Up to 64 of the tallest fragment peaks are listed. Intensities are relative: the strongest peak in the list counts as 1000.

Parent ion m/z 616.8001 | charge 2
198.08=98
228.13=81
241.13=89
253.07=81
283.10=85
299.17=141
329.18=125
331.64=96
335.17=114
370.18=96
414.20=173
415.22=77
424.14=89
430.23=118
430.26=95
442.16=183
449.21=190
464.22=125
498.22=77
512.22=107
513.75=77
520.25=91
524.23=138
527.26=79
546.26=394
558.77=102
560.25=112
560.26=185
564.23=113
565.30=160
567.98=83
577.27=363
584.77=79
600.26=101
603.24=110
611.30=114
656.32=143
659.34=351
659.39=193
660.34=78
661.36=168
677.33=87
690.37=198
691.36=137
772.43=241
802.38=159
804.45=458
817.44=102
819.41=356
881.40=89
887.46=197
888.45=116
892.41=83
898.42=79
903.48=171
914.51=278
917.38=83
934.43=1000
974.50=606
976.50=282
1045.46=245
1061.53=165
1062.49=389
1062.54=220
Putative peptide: AVAGGDEQVAM(+57.02)K [30%]
Interpreted peaks: 934.43: y(8) | 1062.49: y(10) | 1045.46: y(10)-NH3 | 299.17: b(4) | 335.17: y(2) | 600.26: b(7) | 881.40: b(10)-NH3 | 898.42: b(10)

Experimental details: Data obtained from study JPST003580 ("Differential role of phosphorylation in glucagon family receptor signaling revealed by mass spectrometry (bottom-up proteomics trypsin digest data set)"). Sample source (organism): Homo sapiens. Sample details: strain: FreeStyle 293-F; material: cells; treatment: glucagon (1-29); dose: 1 µM; time: 10 min. Proteins were subjected to digestion with trypsin.